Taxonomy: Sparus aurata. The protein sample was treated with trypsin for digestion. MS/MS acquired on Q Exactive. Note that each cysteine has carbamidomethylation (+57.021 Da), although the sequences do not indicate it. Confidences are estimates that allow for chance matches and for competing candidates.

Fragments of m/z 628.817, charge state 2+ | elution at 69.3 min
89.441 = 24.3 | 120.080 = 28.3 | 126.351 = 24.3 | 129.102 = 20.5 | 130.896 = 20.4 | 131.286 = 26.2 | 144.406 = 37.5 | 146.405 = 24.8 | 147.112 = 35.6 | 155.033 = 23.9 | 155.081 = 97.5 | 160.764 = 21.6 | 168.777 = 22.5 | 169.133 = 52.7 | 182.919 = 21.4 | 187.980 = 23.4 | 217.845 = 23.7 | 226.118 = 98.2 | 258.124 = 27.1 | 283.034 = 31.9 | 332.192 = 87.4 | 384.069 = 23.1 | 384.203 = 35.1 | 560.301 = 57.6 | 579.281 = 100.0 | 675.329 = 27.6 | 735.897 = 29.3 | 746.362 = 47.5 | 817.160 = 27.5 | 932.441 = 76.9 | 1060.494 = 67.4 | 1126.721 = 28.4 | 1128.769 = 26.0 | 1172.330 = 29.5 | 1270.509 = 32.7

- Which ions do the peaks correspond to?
  y11^2	579.281
internal-PGA	226.118
y3	332.192
y8	932.441
y10	1060.494
y5	560.301
a2	169.133
y7	746.362
y1	147.112
y6	675.329
y1-H2O	129.102

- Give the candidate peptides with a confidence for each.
  VPGAWADIDGQK (prob. 99%)

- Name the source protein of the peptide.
  Aldehyde dehydrogenase 1 family member L1 (ALDH1L1, A0A671UEE5), residues 250 to 261.

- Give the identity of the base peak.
  m/z 579.281 is identified as y11^2, representing the last 11 residues (PGAWADIDGQK), charge 2+.